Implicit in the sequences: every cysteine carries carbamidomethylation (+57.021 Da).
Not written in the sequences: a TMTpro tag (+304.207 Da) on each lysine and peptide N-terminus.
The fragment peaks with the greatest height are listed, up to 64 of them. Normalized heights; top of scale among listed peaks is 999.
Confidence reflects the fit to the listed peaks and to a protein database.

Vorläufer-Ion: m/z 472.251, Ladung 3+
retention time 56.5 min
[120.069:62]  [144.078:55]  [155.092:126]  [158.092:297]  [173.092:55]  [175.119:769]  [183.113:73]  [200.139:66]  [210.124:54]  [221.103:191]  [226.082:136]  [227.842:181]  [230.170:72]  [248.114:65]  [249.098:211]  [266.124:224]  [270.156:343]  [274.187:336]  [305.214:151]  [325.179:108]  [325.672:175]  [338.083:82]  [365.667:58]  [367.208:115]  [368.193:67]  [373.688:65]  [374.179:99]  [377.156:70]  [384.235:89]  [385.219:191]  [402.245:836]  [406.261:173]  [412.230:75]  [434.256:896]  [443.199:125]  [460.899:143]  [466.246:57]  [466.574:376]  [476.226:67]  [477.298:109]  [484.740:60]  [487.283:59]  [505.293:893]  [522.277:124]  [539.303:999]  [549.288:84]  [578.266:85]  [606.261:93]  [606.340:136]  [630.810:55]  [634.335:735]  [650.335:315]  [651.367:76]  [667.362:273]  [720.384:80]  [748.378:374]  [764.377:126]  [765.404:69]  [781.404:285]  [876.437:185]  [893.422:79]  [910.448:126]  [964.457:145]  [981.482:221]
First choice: EAENQHQVR 99%
Elemental formula: C52[13C]7H96N18[15N]2O20; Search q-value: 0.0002; Source protein: Long-chain fatty acid transport protein 4 (SLC27A4, Q6P1M0); Residues: 348-356; Measured neutral mass: 1413.731 Da; Order not shown by the fragments: none
What each peak is:
175.119,y1
274.187,y2
402.245,y3
539.303,y4
270.156,y4^2+
667.362,y5
781.404,y6
910.448,y7
981.482,y8
434.256,b1
505.293,b2
634.335,b3
748.378,b4
876.437,b5
158.092,y1-NH3
384.235,y3-H2O
385.219,y3-NH3
522.277,y4-NH3
650.335,y5-NH3
325.672,y5-NH3^2+
764.377,y6-NH3
893.422,y7-NH3
964.457,y8-NH3
487.283,b2-H2O
406.261,a1
477.298,a2
606.340,a3
720.384,a4
466.246,precursor-H2O^3+
466.574,precursor-NH3^3+
266.124,int. QH
305.214,whole tag

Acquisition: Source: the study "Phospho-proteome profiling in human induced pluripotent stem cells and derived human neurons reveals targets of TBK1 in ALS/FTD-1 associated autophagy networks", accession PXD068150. Sample origin: Homo sapiens. Conditions of this sample: method: TMTpro 18-plex, Orbitrap HCD MS2. The protease used was trypsin. Tandem mass spectra were obtained by HCD.